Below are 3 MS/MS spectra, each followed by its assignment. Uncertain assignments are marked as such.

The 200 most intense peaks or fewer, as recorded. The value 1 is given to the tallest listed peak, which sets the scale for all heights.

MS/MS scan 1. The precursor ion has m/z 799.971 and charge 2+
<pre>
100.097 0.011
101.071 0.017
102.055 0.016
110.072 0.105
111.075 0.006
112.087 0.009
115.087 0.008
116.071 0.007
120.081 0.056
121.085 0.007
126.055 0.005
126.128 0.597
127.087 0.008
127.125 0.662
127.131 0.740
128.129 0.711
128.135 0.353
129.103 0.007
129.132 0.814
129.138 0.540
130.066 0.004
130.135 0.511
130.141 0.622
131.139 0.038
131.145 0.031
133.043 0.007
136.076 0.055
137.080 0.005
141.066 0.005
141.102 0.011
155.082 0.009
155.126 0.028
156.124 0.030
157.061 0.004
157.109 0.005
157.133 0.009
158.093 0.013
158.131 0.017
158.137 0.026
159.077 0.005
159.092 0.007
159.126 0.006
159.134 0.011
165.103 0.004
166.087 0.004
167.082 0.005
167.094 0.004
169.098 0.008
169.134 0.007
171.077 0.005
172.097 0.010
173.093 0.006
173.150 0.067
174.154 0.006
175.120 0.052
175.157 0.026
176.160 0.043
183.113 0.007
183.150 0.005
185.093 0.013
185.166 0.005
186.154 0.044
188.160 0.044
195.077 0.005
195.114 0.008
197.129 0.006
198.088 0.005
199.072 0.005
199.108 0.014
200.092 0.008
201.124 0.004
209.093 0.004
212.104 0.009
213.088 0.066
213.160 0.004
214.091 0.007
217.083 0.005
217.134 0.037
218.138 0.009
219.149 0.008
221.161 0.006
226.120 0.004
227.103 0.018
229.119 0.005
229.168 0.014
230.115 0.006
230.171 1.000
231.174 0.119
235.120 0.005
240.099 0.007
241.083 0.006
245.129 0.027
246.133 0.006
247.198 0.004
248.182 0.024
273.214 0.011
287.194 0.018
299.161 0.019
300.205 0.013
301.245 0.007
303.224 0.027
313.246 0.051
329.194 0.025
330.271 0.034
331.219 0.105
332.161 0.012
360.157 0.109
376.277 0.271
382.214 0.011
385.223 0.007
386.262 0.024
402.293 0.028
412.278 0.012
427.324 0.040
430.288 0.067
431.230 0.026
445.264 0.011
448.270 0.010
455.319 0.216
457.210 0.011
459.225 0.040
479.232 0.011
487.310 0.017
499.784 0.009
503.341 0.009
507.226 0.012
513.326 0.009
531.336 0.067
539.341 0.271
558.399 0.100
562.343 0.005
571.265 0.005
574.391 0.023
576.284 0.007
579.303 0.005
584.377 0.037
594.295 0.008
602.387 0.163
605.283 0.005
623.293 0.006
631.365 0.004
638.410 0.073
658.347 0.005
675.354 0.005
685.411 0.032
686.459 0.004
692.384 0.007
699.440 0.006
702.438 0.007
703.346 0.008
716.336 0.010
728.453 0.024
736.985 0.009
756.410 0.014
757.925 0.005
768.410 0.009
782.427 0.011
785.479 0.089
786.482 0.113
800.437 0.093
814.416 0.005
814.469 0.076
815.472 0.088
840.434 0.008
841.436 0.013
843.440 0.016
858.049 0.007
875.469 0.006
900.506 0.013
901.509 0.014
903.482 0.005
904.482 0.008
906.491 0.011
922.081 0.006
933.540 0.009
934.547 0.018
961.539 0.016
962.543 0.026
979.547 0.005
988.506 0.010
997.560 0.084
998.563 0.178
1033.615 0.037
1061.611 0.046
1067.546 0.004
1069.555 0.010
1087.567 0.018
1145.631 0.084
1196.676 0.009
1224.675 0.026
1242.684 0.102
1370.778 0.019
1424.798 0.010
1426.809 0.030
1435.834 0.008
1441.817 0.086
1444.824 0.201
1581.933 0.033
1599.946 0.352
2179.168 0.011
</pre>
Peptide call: K[TMT6plex]PFPDFVYK[TMT6plex] (prob. 95%)
Calculated mass: 1597.9274 Da
Bonds covered: 7 of 8
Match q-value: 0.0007
Protein: Dihydropyrimidinase-related protein 2 (DPYSL2, Q16555)
Assignments:
120.08 imm F
121.09 imm F isotope
126.13 reporter
127.13 reporter
127.13 reporter
128.13 reporter
128.14 reporter
129.13 reporter
129.14 reporter
130.14 reporter
130.14 reporter
131.14 reporter
131.15 reporter
136.08 imm Y
137.08 imm Y isotope
230.17 tag ion
231.17 tag ion isotope
330.27 a1
360.16 internal FPD
376.28 y1
427.32 a2
455.32 b2
457.21 internal PFPD
459.23 internal PDFV
507.23 internal FPDF
539.34 y2
574.39 a3
584.38 b3-H2O
602.39 b3
638.41 y3
699.44 b4
703.35 internal PFPDFV
785.48 y4
814.47 b5
900.51 y5
901.51 y5 isotope
933.54 a6
961.54 b6
979.55 y6-H2O
997.56 y6

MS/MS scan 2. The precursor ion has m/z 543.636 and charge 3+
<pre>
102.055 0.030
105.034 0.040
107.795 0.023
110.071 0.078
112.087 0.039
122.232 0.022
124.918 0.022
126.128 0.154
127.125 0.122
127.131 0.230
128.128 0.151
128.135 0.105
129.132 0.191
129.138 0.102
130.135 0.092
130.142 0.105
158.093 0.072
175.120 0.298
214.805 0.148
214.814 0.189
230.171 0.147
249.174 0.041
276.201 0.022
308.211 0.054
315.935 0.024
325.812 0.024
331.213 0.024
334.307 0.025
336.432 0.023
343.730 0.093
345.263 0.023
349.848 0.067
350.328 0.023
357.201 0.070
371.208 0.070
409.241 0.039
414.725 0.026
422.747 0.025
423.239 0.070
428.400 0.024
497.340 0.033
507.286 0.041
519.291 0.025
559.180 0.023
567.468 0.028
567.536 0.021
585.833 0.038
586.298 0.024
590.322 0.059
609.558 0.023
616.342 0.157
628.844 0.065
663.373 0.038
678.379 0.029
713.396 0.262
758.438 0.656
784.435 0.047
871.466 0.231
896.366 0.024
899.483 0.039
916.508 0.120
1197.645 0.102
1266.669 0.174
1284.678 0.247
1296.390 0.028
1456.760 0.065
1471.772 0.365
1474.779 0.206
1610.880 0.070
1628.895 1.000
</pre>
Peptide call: [TMT6plex]-KREDSAPPSSVAR (prob. 60%) / K[TMT6plex]REDSAPPSSVAR (prob. 35%)
The fragments leave the site open.
Protein: GTP-binding protein 4 (GTPBP4, Q9BZE4)
Assignments for the first candidate:
102.06 imm E
112.09 imm R-NH3
126.13 reporter
127.13 reporter
127.13 reporter
128.13 reporter
128.14 reporter
129.13 reporter
129.14 reporter
130.14 reporter
130.14 reporter
158.09 y1-NH3
175.12 y1
230.17 tag ion
249.17 b2-NH3++
357.20 y7++
371.21 b4-NH3++
414.73 b5-NH3++
423.24 b5++
497.34 b2-NH3
507.29 b7++
519.29 y5
590.32 b9-H2O++
616.34 y6
713.40 y7
758.44 b4
784.44 y8
871.47 y9
899.48 b6-NH3
916.51 b6
1197.65 b9
1266.67 b10-H2O
1284.68 b10
1628.90 precursor

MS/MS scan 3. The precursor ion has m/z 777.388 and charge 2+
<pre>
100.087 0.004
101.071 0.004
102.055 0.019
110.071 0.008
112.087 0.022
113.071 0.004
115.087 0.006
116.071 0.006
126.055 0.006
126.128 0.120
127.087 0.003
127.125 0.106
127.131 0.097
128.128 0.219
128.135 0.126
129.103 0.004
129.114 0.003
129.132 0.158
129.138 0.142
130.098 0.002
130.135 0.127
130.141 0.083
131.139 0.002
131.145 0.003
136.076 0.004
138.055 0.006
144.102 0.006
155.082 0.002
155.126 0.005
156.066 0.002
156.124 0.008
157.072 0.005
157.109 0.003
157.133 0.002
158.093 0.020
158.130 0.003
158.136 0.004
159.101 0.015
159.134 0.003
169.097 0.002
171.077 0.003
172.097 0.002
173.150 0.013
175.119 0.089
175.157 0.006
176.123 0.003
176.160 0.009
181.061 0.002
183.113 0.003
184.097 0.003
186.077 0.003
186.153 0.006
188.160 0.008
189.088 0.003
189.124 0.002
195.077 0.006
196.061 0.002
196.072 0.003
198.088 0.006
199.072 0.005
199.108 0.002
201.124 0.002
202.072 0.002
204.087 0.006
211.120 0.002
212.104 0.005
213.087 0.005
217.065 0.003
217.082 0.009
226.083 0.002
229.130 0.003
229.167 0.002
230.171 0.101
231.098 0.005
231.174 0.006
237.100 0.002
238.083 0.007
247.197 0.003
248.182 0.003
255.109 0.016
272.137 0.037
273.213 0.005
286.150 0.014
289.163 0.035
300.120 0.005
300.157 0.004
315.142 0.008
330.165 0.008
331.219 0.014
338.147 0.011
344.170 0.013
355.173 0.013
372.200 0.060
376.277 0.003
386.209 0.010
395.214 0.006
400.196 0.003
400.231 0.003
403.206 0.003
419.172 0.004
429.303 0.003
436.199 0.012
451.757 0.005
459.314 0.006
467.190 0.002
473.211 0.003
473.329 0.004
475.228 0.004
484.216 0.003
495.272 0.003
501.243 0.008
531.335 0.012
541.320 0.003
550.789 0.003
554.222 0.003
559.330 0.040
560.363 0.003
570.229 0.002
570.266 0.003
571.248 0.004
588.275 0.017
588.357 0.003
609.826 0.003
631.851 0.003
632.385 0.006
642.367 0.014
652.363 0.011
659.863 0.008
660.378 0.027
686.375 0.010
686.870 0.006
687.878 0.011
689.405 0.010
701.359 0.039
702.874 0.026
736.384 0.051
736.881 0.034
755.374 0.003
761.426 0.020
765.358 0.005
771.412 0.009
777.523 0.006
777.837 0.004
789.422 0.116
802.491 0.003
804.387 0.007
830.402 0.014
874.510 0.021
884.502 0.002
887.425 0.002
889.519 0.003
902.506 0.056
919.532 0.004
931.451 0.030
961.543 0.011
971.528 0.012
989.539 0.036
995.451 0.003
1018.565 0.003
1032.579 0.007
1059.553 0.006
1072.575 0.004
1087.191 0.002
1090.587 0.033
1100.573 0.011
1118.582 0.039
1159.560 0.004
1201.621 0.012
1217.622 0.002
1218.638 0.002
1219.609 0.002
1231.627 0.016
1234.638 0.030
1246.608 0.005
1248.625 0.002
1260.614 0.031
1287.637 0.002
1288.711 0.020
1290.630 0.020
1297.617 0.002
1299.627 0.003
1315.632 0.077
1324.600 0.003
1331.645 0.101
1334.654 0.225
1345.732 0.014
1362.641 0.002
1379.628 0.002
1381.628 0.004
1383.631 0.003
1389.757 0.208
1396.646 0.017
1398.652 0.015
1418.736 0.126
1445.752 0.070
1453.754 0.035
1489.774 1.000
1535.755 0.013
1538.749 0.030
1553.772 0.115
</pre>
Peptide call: [TMT6plex]-TK[Succinyl]TEISEM[Oxidation]NR (prob. 90%)
Calculated mass: 1552.7606 Da
Bonds covered: 9 of 9
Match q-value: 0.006
Protein: Keratin, type II cytoskeletal 8 (KRT8, P05787)
Assignments:
102.06 imm E
112.09 imm R-NH3
126.13 reporter
127.13 reporter
127.13 reporter
128.13 reporter
128.14 reporter
129.11 imm R
129.13 reporter
129.14 reporter
130.14 reporter
130.14 reporter
131.14 reporter
131.15 reporter
157.11 y1-H2O
158.09 y1-NH3
175.12 y1
176.12 y1 isotope
230.17 tag ion
231.17 tag ion isotope
272.14 y2-NH3
289.16 y2
331.22 b1
372.20 y3-CH4SO
419.17 y3-NH3
436.20 y3
451.76 b5++
495.27 b6++
501.24 y4-CH4SO
531.34 a2
541.32 b2-H2O
550.79 b7-H2O++
559.33 b2
588.28 y5-CH4SO
632.39 a3
642.37 b3-H2O
660.38 b3
701.36 y6-CH4SO
761.43 a4
765.36 y6
771.41 b4-H2O
789.42 b4
830.40 y7-CH4SO
874.51 a5
884.50 b5-H2O
902.51 b5
931.45 y8-CH4SO
961.54 a6
971.53 b6-H2O
989.54 b6
995.45 y8
1090.59 a7
1100.57 b7-H2O
1118.58 b7
1159.56 y9-CH4SO
1201.62 b8-CH4SO
1362.64 b9-NH3
1553.77 precursor

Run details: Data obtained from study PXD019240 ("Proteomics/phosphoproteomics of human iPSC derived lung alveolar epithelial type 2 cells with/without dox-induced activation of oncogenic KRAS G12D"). Source organism: Homo sapiens. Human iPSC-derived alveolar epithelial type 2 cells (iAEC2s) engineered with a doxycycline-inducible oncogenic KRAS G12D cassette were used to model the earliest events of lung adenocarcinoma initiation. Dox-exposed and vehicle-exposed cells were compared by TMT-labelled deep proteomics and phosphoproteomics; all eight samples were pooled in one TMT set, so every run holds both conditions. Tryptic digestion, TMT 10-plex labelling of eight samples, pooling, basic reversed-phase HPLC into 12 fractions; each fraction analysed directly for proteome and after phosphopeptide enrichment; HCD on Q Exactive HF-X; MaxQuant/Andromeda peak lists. Proteolytic enzyme: trypsin. Analysis was carried out on Q Exactive HF-X. Peaks come from MaxQuant's processed lists, in which most multiply charged fragments are given as 1+.